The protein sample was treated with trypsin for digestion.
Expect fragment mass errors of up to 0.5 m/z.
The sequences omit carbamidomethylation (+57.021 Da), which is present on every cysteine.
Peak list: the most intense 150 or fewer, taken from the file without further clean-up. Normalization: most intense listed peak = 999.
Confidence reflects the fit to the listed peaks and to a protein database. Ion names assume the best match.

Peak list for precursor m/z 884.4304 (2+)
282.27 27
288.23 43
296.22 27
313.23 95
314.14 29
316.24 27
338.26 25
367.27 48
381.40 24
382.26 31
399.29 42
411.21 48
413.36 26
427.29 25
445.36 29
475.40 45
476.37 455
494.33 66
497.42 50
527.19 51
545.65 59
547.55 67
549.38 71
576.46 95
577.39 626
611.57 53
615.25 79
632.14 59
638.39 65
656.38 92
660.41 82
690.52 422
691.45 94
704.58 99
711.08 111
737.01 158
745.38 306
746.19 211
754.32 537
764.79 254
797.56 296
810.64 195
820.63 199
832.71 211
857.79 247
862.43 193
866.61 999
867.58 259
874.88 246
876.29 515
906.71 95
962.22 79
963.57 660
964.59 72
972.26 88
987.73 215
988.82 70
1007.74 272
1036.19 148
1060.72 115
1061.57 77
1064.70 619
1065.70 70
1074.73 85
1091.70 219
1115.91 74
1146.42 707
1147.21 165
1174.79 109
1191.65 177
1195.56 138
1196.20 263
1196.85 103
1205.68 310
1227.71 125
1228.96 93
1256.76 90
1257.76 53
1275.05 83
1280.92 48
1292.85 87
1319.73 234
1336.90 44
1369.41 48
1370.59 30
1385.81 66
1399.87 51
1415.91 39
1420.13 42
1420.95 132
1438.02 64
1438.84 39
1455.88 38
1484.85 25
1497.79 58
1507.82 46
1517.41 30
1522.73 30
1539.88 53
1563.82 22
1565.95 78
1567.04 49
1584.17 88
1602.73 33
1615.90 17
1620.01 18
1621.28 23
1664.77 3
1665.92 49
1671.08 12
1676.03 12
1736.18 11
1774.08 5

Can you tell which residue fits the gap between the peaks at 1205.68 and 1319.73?
The peaks are 114.05 apart, matching asparagine (N) with residue mass 114.04.

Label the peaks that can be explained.
  296.22 y2-NH3
  313.23 y2
  476.37 y3
  577.39 y4
  660.41 b6-NH3
  690.52 y5
  691.45 y5 iso1
  711.08 y12++
  754.32 y13++
  963.57 y8
  964.59 y8 iso1
  1091.70 y9
  1191.65 b11
  1205.68 y10
  1292.85 b12
  1319.73 y11
  1420.95 y12
  1455.88 b13
  1507.82 y13
  1565.95 b14-H2O
  1567.04 b14-H2O iso1

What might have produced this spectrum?
LFSTNNQSGELTYQR(+10) (99%)

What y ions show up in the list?
y2, y3, y4, y5, y8, y9, y10, y11, y12 and y13.

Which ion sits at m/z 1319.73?
The ion observed at m/z 1319.73 is y11. It represents the last 11 residues (NNQSGELTYQR), charge 1+.

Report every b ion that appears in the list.
b11, b12 and b13.

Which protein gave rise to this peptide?
Regulatory protein YycH domain-containing protein (NWMN_0019, A0A0H3KD70), residues 324 to 338.